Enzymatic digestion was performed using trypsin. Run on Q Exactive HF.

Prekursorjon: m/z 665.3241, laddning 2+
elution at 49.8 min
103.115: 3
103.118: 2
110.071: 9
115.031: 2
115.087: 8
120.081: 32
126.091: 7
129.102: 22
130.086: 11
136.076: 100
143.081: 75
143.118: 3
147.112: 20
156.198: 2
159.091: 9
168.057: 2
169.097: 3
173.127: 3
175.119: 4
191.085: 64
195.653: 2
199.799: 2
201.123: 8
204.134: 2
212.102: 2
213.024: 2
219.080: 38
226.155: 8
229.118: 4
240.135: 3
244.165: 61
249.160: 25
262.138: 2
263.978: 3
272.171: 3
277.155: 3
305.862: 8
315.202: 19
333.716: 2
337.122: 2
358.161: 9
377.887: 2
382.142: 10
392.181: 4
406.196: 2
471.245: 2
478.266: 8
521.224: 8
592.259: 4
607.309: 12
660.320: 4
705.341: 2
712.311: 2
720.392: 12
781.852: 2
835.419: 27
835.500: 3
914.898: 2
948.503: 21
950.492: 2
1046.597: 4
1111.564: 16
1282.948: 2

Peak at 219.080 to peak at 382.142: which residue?
The interval measures 163.062 and matches tyrosine (Y), residue mass 163.063.

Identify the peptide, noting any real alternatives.
SMYLDIEYAPK (99%)

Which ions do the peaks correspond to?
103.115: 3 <?>
103.118: 2 <?>
110.071: 9 <?>
115.031: 2 <?>
115.087: 8 <?>
120.081: 32 <?>
126.091: 7 <?>
129.102: 22 <y1-H2O>
130.086: 11 <y1-NH3>
136.076: 100 <Y immonium>
143.081: 75 <?>
143.118: 3 <?>
147.112: 20 <y1>
156.198: 2 <?>
159.091: 9 <?>
168.057: 2 <?>
169.097: 3 <internal AP>
173.127: 3 <?>
175.119: 4 <?>
191.085: 64 <a2>
195.653: 2 <?>
199.799: 2 <?>
201.123: 8 <internal LD-CO>
204.134: 2 <?>
212.102: 2 <?>
213.024: 2 <?>
219.080: 38 <b2>
226.155: 8 <y2-H2O>
229.118: 4 <internal LD>
240.135: 3 <?>
244.165: 61 <y2>
249.160: 25 <internal YL-CO>
262.138: 2 <?>
263.978: 3 <?>
272.171: 3 <?>
277.155: 3 <internal YL>
305.862: 8 <?>
315.202: 19 <y3>
333.716: 2 <?>
337.122: 2 <?>
358.161: 9 <internal DIE>
377.887: 2 <?>
382.142: 10 <b3>
392.181: 4 <internal YLD>
406.196: 2 <internal IEY>
471.245: 2 <internal LDIE>
478.266: 8 <y4>
521.224: 8 <internal DIEY>
592.259: 4 <?>
607.309: 12 <y5>
660.320: 4 <?>
705.341: 2 <?>
712.311: 2 <?>
720.392: 12 <y6>
781.852: 2 <?>
835.419: 27 <y7>
835.500: 3 <?>
914.898: 2 <?>
948.503: 21 <y8>
950.492: 2 <?>
1046.597: 4 <?>
1111.564: 16 <y9>
1282.948: 2 <?>

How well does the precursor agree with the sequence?
With a calculated m/z of 665.3234, the error comes to +1.1 ppm.

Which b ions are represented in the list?
b2 and b3.

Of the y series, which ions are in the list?
y1, y2, y3, y4, y5, y6, y7, y8 and y9.